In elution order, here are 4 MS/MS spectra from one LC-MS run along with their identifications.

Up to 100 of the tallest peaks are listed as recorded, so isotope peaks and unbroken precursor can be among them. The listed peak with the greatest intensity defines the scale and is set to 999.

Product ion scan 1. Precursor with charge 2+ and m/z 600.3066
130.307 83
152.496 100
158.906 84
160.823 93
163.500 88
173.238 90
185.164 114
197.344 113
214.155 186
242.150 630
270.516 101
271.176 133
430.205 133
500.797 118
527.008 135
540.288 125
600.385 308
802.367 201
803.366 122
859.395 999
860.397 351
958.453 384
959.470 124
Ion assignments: 802.367 is y6, 859.395 is y7, 430.205 is y7++, 958.453 is y8, 242.150 is b3, 214.155 is a3, 803.366 is y6 iso1, 860.397 is y7 iso1
Best match: AGIVGPEYHEK
Certainty: 90%

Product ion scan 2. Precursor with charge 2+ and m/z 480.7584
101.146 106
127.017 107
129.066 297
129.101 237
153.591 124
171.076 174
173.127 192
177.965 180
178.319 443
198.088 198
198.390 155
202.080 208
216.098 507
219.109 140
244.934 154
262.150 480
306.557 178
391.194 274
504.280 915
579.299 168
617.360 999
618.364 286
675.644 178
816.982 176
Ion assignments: 262.150 is y2, 391.194 is y3, 504.280 is y4, 617.360 is y5, 129.066 is b2, 216.098 is b3, 198.088 is b3-H2O, 618.364 is y5 iso1
Best match: AGSQLLESR
Certainty: 99%

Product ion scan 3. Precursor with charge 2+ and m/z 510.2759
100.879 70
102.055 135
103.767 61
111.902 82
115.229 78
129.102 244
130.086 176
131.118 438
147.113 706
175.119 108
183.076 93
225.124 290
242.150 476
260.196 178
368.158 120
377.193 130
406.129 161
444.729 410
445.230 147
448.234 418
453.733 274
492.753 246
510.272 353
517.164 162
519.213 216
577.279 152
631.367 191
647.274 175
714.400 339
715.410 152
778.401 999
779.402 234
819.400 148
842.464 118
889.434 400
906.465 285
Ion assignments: 147.113 is y1, 260.196 is y2, 631.367 is y5, 778.401 is y6, 906.465 is y7, 453.733 is y7++, 242.150 is b2, 647.274 is b5, 129.102 is y1-H2O, 130.086 is y1-NH3, 714.400 is y6-CH4SO, 842.464 is y7-CH4SO, 889.434 is y7-NH3, 444.729 is y7-H2O++, 225.124 is b2-NH3, 510.272 is precursor++, 406.129 is int(M(ox)EE), 519.213 is int(M(ox)EEL), 102.055 is imm. E, 445.230 is y7-H2O++ iso1, 715.410 is y6-CH4SO iso1, 779.402 is y6 iso1
Best match: IQM(ox)EELIK
Certainty: 99%

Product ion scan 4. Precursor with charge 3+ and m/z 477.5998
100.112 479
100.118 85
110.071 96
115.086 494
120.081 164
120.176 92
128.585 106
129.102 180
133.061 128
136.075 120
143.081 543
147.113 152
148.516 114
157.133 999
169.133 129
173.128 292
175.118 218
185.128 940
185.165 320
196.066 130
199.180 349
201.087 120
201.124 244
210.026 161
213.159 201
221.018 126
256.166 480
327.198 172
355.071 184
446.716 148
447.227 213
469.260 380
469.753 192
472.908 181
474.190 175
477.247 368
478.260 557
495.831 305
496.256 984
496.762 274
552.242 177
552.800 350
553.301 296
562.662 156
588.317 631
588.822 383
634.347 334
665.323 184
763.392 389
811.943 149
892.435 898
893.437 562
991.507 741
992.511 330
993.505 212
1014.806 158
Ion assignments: 175.118 is y1, 634.347 is y5, 763.392 is y6, 892.435 is y7, 446.716 is y7++, 991.507 is y8, 496.256 is y8++, 552.800 is y9++, 588.317 is y10++, 143.081 is b2, 256.166 is b3, 327.198 is b4, 115.086 is a2, 157.133 is int(AI-CO), 185.128 is int(AI), 185.165 is int(IV-CO), 213.159 is int(IV), 496.762 is y8++ iso1, 553.301 is y9++ iso1, 588.822 is y10++ iso1, 893.437 is y7 iso1, 992.511 is y8 iso1
Best match: AAIAIVEETTKER
Certainty: 99%

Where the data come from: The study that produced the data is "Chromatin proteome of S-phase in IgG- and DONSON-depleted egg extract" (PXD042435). The sample was prepared from Xenopus laevis. Sample conditions: material: egg extract replicating chromatin; fraction: band 02. The protease here was trypsin. Data were collected on Orbitrap Fusion Lumos.